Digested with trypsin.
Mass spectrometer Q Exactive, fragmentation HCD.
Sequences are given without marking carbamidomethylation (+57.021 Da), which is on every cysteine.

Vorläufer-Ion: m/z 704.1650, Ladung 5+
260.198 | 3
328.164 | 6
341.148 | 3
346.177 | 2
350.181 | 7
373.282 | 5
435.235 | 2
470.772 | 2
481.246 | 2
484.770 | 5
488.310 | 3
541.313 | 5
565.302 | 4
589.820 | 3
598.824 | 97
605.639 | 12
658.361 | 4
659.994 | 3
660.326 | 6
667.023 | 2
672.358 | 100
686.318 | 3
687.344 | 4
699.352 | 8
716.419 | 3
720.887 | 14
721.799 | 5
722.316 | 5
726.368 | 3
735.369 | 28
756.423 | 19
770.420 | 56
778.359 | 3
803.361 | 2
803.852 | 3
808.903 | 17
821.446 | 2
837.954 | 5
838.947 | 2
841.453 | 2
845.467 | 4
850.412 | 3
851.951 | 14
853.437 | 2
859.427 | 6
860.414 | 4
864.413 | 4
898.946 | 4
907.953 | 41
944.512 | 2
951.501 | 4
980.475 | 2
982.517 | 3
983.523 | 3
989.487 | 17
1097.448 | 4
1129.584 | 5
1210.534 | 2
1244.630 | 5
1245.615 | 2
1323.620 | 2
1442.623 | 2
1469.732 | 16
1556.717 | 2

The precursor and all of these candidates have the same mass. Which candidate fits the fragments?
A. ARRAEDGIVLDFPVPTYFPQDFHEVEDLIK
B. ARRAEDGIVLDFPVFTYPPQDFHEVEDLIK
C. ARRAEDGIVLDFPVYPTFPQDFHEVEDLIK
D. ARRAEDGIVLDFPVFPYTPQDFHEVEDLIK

(C)
Count the b and y ions that match: 24 for A, 23 for B, 27 for C and 23 for D.

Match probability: 0.99
What each peak is:
| m/z | ion |
|---|---|
| 260.198 | y_2 |
| 328.164 | internal PTF-H2O |
| 341.148 | internal PQD |
| 346.177 | internal PTF |
| 350.181 | b_6++ |
| 373.282 | y_3 |
| 435.235 | b_8++ |
| 484.770 | b_9++ |
| 488.310 | y_4 |
| 541.313 | b_10++ |
| 565.302 | y_9++ |
| 589.820 | b_11-H2O++ |
| 598.824 | b_11++ |
| 605.639 | y_15+++ |
| 659.994 | y_16+++ |
| 660.326 | y_16+++ M+1 |
| 672.358 | b_12++ |
| 686.318 | internal PTFPQD |
| 699.352 | b_6 |
| 716.419 | y_6 |
| 720.887 | b_13++ |
| 726.368 | y_12-H2O++ |
| 735.369 | y_12++ |
| 770.420 | b_14++ |
| 808.903 | y_13++ |
| 845.467 | y_7 |
| 851.951 | b_15++ |
| 859.427 | y_14++ |
| 898.946 | y_15-H2O++ |
| 907.953 | y_15++ |
| 951.501 | b_9-NH3 |
| 980.475 | y_16-H2O++ |
| 982.517 | y_8 |
| 983.523 | y_8 M+1 |
| 989.487 | y_16++ |
| 1129.584 | y_9 |
| 1244.630 | y_10 |
| 1469.732 | y_12 |